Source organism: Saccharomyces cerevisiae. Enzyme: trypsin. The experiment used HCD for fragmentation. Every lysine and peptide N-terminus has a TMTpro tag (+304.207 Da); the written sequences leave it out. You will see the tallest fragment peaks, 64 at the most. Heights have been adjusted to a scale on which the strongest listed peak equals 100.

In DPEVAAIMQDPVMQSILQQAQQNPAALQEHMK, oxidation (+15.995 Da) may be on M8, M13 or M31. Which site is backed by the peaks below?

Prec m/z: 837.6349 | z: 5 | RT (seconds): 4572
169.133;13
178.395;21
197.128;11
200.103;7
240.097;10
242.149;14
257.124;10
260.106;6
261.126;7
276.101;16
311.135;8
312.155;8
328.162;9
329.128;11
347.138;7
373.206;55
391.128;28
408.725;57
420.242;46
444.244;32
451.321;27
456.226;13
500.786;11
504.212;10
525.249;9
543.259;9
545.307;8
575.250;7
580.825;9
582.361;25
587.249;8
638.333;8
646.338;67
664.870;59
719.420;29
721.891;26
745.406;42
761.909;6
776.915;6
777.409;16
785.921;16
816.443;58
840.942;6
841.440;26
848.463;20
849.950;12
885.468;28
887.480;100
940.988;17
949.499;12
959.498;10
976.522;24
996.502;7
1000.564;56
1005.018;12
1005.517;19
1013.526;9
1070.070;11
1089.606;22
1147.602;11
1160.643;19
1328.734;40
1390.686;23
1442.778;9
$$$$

Looking at b8 at 1147.602 and b10 at 1390.686, the match is with M8, not with M13. Putting the modification on M8 matches y9(2+) at 664.870, y3 at 719.420 and y9 at 1328.734; putting it on M31 does not. The position is M8, as in DPEVAAIM(ox)QDPVMQSILQQAQQNPAALQEHMK.

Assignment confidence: near certain
Labelled peaks:
169.133  int. PV-CO
197.128  int. PV
200.103  int. QA
242.149  int. LQ
257.124  int. QQ
260.106  int. MQ
261.126  int. IM(ox)
276.101  int. M(ox)Q
312.155  int. DPV
328.162  int. QQA
329.128  int. MQS-H2O
347.138  int. MQS
391.128  int. M(ox)QD
420.242  b1
451.321  y1
456.226  int. PVMQ
504.212  int. IM(ox)QD
543.259  int. PVMQS
545.307  y6(2+)
580.825  y7(2+)
582.361  y2
646.338  b3
664.870  y9(2+)
719.420  y3
721.891  y10(2+)
745.406  b4
776.915  y11-H2O(2+)
777.409  y11-NH3(2+)
785.921  y11(2+)
816.443  b5
840.942  y12-H2O(2+)
841.440  y12-NH3(2+)
848.463  y4
849.950  y12(2+)
885.468  y13(2+)
887.480  b6
940.988  y14-NH3(2+)
949.499  y14(2+)
959.498  y5-NH3
976.522  y5
1000.564  b7
1005.018  y15-NH3(2+)
1005.517  y15-NH3(2+) 13C
1013.526  y15(2+)
1070.070  y16(2+)
1089.606  y6
1147.602  b8
1160.643  y7
1328.734  y9
1390.686  b10
1442.778  y10